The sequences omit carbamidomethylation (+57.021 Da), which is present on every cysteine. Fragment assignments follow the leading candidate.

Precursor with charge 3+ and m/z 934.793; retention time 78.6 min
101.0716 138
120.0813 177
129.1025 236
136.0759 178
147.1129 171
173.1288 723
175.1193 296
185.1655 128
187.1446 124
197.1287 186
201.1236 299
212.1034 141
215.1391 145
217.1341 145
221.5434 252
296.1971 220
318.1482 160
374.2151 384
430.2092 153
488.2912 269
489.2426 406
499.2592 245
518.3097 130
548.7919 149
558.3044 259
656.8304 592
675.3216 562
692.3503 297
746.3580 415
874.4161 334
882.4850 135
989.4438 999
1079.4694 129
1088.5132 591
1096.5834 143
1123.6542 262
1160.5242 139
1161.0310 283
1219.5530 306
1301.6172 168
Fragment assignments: 175.1193 y(1) +R, 374.2151 y(3) +AQ, 489.2426 y(4) +D, 675.3216 y(5) +W, 746.3580 y(6) +A, 874.4161 y(7) +Q, 989.4438 y(8) +D, 1088.5132 y(9) +V, 1219.5530 y(10) +M, 1301.6172 y(23)++, 201.1236 b(2) +TV, 173.1288 a(2), 197.1287 int(VP), 212.1034 int(PN), 430.2092 int(PFGQ), 558.3044 int(PFGQK), 101.0716 immonium Q, 120.0813 immonium F
Best hit: TVPFGQKPNIDVTDAMVDQAWDAQR, fairly high, 90%
Molecular formula: C122H188N34O40S; Calculated monoisotopic mass: 2801.3443 Da; Matched intensity: 59%; Species: Homo sapiens; Order not fixed by the main ion series: T1-V2, P3-A15, A23-Q24

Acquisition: Material from Homo sapiens was analysed. Fragmented by HCD.